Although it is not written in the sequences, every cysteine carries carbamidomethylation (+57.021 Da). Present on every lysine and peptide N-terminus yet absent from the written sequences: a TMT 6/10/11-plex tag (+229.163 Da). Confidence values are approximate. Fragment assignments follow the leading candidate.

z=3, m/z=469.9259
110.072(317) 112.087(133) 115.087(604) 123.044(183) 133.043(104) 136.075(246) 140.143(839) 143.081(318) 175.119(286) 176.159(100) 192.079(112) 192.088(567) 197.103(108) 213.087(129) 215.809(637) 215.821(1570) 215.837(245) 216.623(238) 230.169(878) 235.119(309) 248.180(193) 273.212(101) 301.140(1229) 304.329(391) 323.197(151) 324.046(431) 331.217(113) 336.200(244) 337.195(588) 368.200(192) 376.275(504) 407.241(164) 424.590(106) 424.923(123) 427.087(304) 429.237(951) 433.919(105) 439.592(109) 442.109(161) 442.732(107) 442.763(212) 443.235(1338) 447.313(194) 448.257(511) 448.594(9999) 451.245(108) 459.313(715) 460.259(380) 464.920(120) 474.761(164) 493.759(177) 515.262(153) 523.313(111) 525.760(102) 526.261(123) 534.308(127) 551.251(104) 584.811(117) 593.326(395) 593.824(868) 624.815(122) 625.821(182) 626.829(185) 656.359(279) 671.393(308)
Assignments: y1 376.28, y2 523.31, y4^2 368.20, y6^2 474.76, b1 331.22, b2 460.26, b4^2 337.20, b6^2 443.24, y2-CH4SO 459.31, y4-CH4SO 671.39, y4-CH4SO^2 336.20, y6-CH4SO^2 442.76, b4-NH3 656.36, prec-CH4SO^3 448.59, imm R-NH3 112.09, whole tag 230.17
Putative peptide: TEGRPDM[Oxidation]K
ID confidence: toss-up, 55%
Measured neutral mass: 1406.756 Da

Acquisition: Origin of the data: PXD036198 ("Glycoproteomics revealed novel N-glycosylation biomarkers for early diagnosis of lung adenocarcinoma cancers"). Sample source (organism): Homo sapiens. Conditions of this sample: material: blood plasma; extract: HILIC-enriched N-glycopeptides, deglycosylated with PNGase F; mixed groups: stage I lung adenocarcinoma and healthy controls. Cleaved with trypsin. Instrument: Q Exactive HF, HCD.